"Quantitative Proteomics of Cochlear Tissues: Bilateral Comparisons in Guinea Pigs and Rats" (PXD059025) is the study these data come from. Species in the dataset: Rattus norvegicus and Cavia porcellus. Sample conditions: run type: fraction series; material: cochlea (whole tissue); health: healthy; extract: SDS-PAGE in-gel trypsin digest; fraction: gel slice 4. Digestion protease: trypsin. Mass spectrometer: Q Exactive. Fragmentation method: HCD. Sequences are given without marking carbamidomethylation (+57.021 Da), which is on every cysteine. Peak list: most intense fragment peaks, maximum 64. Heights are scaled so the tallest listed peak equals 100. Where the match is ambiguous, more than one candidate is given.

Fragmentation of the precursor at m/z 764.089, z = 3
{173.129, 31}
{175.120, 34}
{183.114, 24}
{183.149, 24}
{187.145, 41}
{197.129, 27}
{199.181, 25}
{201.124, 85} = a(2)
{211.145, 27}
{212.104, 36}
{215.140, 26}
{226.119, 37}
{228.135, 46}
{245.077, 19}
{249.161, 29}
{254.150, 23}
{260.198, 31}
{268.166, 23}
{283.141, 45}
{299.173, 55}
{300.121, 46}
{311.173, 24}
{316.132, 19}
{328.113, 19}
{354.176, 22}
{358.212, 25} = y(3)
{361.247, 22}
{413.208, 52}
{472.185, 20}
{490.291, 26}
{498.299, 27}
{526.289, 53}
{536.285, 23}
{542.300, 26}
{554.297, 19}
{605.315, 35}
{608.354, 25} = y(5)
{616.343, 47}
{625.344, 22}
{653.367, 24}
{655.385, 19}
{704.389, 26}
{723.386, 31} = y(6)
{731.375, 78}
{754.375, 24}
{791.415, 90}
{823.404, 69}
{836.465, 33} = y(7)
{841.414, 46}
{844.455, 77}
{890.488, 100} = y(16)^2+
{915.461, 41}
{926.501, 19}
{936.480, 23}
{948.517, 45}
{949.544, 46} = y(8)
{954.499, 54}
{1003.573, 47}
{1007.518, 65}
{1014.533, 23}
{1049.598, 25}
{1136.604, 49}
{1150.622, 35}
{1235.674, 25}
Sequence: DIPGQASLVFDVVLLDLHNPK (probable)
Elemental formula: C105H168N26O31; Explained intensity: 15%; Source protein: peptidylprolyl isomerase (FKBP9, H0WCW3); Protein's organism: Cavia porcellus; Residues whose order the peaks leave open: D1-Q5, A6-V13, L17-H18, N19-K21
Looks chimeric with: LPSDLPMSLLTLYLDNNQIK/3 at m/z 763.42, with 211.145 b(2), 260.198 y(2), 413.208 b(4), 526.289 b(5), 616.343 y(5), 731.375 y(6), 841.414 b(8), 844.455 y(7), 954.499 b(9), 1007.518 y(8)